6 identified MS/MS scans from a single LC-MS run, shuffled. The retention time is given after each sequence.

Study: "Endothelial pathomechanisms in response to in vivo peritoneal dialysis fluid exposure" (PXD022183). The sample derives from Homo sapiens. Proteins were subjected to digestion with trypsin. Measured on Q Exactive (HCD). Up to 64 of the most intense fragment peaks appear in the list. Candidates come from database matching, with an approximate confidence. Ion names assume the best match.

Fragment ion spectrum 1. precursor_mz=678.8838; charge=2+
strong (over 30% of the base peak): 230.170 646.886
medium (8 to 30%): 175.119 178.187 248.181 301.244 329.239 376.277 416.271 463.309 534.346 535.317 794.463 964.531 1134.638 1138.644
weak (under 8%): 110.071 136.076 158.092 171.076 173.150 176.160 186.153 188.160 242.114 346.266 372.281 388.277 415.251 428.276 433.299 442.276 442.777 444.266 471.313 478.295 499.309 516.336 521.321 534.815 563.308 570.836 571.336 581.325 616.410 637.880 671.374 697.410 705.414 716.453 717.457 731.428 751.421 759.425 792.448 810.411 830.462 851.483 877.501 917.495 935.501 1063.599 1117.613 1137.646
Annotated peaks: 136.076 (imm. Y), 230.170 (cleaved tag), 301.244 (a1), 329.239 (b1), 376.277 (y1), 388.277 (a2), 416.271 (b2), 463.309 (y2), 499.309 (b3-CH4SO), 516.336 (y3-H2O), 534.346 (y3), 535.317 (a3), 563.308 (b3), 646.886 (precursor-CH4SO²⁺), 697.410 (y4), 759.425 (b5-CH4SO), 794.463 (y5), 830.462 (b6-CH4SO), 877.501 (y6-CH4SO), 917.495 (b7-CH4SO), 964.531 (y7-CH4SO)
Candidate sequences:
#1 (+229.16)-VSM(+15.99)PYASK(+229.16): confident
Retention time: 48.3 min

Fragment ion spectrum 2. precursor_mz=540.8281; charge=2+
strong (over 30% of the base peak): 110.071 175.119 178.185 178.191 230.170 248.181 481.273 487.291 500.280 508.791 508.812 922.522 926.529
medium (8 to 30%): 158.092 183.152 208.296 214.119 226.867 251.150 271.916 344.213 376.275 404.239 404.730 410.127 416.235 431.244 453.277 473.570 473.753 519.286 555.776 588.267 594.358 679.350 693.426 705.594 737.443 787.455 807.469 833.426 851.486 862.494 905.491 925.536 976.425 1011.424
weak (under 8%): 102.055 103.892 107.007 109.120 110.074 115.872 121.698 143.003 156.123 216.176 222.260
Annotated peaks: 110.071 (imm. H), 158.092 (y1-NH3), 175.119 (y1), 230.170 (cleaved tag), 344.213 (b1), 404.239 (b5²⁺), 453.277 (a2), 481.273 (b2), 594.358 (b3), 693.426 (b4), 737.443 (y6), 807.469 (b5)
Candidate sequences:
#1 (+229.16)-NHIVNVR: confident
Retention time: 34.3 min

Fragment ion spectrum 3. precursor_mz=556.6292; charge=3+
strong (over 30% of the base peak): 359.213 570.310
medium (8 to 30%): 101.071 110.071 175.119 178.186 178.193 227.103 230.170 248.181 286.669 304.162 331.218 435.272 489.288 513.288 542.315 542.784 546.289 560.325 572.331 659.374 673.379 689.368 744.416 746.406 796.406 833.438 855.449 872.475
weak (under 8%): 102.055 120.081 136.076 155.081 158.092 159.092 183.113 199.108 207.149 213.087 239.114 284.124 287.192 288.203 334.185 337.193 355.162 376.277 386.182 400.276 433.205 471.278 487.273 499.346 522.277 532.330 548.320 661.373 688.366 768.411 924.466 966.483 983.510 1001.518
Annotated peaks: 101.071 (imm. Q), 102.055 (imm. E), 110.071 (imm. H), 120.081 (imm. F), 155.081 (int PG), 158.092 (y1-NH3), 175.119 (y1), 199.108 (int PE-CO), 227.103 (int PE), 230.170 (cleaved tag), 239.114 (int TH), 284.124 (int GPE), 286.669 (y4²⁺), 288.203 (y2), 331.218 (a1), 337.193 (y5²⁺), 355.162 (int PEQ), 359.213 (b1), 386.182 (int THF), 435.272 (y3), 513.288 (b3), 542.315 (a4), 570.310 (b4), 572.331 (y4), 673.379 (y5), 744.416 (y6), 768.411 (a6), 796.406 (b6), 855.449 (y7-NH3), 872.475 (y7), 924.466 (b7), 983.510 (y8-H2O), 1001.518 (y8)
Candidate sequences:
#1 (+229.16)-EPGGPEQATHFIR: confident
Retention time: 54.4 min

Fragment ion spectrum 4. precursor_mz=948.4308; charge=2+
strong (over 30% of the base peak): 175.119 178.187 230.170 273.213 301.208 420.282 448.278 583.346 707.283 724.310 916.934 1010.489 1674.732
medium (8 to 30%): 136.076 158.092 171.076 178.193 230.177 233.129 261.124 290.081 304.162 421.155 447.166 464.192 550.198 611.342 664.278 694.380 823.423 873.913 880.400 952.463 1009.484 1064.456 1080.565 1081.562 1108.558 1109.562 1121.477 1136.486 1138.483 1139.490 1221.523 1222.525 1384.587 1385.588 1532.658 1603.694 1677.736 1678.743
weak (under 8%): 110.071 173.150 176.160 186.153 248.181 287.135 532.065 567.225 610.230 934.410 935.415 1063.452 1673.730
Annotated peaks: 136.076 (imm. Y), 158.092 (y1-NH3), 175.119 (y1), 230.170 (cleaved tag), 273.213 (a1), 287.135 (y2-NH3), 301.208 (b1), 304.162 (y2), 420.282 (a2), 421.155 (int PYC(+57.02)), 447.166 (y3-NH3), 448.278 (b2), 464.192 (y3), 550.198 (int PYC(+57.02)E), 583.346 (a3), 610.230 (y4-NH3), 611.342 (b3), 694.380 (b4-CH4SO), 707.283 (y5-NH3), 724.310 (y5), 823.423 (b5-CH4SO), 880.400 (y7), 952.463 (b6-CH4SO), 1009.484 (b7-CH4SO), 1010.489 (b7-CH4SO iso1), 1108.558 (b8-CH4SO), 1109.562 (b8-CH4SO iso1), 1138.483 (y9), 1139.490 (y9 iso1), 1221.523 (y10-CH4SO), 1384.587 (y11-CH4SO)
Candidate sequences:
#1 (+229.16)-AFYM(+15.99)EEGVPYC(+57.02)ER: confident
Retention time: 68.1 min

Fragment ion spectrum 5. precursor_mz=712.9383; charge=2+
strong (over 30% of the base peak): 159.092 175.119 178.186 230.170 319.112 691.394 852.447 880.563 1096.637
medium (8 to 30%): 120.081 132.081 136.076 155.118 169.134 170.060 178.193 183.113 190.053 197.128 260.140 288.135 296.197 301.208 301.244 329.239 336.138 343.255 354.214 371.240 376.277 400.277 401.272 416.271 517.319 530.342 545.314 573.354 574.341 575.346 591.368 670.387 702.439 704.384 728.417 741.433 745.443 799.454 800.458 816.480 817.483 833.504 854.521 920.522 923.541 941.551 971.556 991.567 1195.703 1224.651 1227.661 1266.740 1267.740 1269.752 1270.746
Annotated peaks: 175.119 (y1), 230.170 (cleaved tag), 301.244 (a1), 329.239 (b1), 354.214 (y3-NH3), 371.240 (y3), 416.271 (b2), 517.319 (a3), 545.314 (b3), 741.433 (b5), 854.521 (b6), 880.563 (y8), 923.541 (b7-H2O), 941.551 (b7), 1096.637 (y10)
Candidate sequences:
#1 (+229.16)-VSEPVLSLPVR: confident
Retention time: 86.8 min

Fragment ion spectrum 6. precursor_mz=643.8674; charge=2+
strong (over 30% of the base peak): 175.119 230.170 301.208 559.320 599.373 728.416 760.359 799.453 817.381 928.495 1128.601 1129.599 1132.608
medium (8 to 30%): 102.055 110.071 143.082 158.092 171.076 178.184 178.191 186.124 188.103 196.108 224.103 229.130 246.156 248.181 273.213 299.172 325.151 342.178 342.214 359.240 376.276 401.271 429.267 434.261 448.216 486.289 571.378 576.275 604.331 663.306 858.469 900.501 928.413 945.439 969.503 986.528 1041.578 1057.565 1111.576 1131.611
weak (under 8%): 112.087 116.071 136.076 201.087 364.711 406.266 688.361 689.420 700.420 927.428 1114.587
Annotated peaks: 102.055 (imm. E), 112.087 (imm. R-NH3), 158.092 (y1-NH3), 175.119 (y1), 201.087 (int EA), 229.130 (y2-NH3), 230.170 (cleaved tag), 246.156 (y2), 273.213 (a1), 299.172 (int QGL), 301.208 (b1), 342.214 (y3-NH3), 359.240 (y3), 401.271 (a2), 429.267 (b2), 486.289 (b3), 559.320 (y5), 571.378 (a4), 599.373 (b4), 688.361 (y6), 700.420 (a5), 728.416 (b5), 799.453 (b6), 858.469 (y8), 900.501 (a7), 928.495 (b7), 969.503 (y9-NH3), 986.528 (y9), 1041.578 (b8)
Candidate sequences:
#1 (+229.16)-AQGLEAELAR: confident
Retention time: 65.2 min